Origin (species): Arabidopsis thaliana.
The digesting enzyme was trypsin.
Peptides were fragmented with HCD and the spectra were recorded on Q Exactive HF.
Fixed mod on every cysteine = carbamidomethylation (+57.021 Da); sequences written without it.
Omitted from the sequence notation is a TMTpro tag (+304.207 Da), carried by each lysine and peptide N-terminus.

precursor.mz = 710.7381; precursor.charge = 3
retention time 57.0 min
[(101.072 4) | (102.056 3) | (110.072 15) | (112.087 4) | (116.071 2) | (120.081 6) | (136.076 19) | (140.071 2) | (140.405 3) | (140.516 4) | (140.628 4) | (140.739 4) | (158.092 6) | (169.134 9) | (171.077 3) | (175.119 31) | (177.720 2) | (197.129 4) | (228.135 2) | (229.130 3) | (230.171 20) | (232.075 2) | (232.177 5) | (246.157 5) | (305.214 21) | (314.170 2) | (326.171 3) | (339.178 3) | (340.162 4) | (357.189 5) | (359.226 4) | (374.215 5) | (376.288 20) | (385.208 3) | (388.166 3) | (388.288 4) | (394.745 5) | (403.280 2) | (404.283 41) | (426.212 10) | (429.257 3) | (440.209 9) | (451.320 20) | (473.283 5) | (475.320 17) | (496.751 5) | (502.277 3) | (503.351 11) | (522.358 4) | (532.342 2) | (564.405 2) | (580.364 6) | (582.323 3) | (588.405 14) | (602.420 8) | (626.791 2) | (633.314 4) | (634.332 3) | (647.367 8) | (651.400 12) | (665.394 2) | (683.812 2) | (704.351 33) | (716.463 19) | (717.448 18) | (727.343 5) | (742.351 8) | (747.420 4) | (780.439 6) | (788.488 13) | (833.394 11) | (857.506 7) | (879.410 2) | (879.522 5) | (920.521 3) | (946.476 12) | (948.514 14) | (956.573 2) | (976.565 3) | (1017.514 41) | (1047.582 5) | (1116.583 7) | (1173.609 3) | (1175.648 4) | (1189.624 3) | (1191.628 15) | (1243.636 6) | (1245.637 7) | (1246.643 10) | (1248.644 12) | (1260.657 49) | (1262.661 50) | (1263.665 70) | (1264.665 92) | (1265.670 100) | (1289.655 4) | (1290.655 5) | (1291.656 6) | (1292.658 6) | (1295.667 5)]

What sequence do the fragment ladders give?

Precursor m/z 710.7381 at 3+ works out to 2129.192 Da neutral mass.

y ions: C-terminus first, starting mass water plus a proton (19.018):
y1 451.320: +432.302 = K(+304.21)
y2 580.364: +129.044 = E
y3 651.400: +71.036 = A
y4 780.439: +129.039 = E
y6 976.565: +196.126 = a gap, perhaps P + V
The gap from the last y ion to the whole peptide (MH+) is 1153.63, which corresponds to a gap (residues unknown)

b series, read from the N-terminus, beginning at a proton (1.007):
b1 404.283: +403.276 = V with the terminal +304.21
b2 503.351: +99.068 = V
b3 602.420: +99.069 = V
b4 716.463: +114.043 = N
b5 879.522: +163.059 = Y

b 879.522 plus y 976.565 differs from the neutral mass plus two protons by 275.12 = a gap, perhaps F + Q

Reading, N- to C-terminus: VVVNY[275.12][196.126]EAEK (unresolved stretches are given as masses).

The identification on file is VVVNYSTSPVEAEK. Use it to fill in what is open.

STS weighs 275.112, for the gap of 275.12.
PV weighs 196.121, for the gap of 196.126.
Total: 2129.187 Da calculated, 2129.192 Da from the precursor.

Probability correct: 99%
Assignments:
102.06 → E immonium
136.08 → Y immonium
305.21 → tag ion
376.29 → a1
404.28 → b1
451.32 → y1
503.35 → b2
580.36 → y2
602.42 → b3
651.40 → y3
716.46 → b4
780.44 → y4
879.52 → b5
976.57 → y6
Probably co-isolated: VALEACVQAR [z=2] - y1 175.12, y2 246.16, y3 374.22, y4 473.28, b2 475.32, b3 588.41, y5 633.31, y6 704.35, b4 717.45, b5 788.49, y7 833.39, y8 946.48, b6 948.51, y9 1017.51, b7 1047.58, b8 1175.65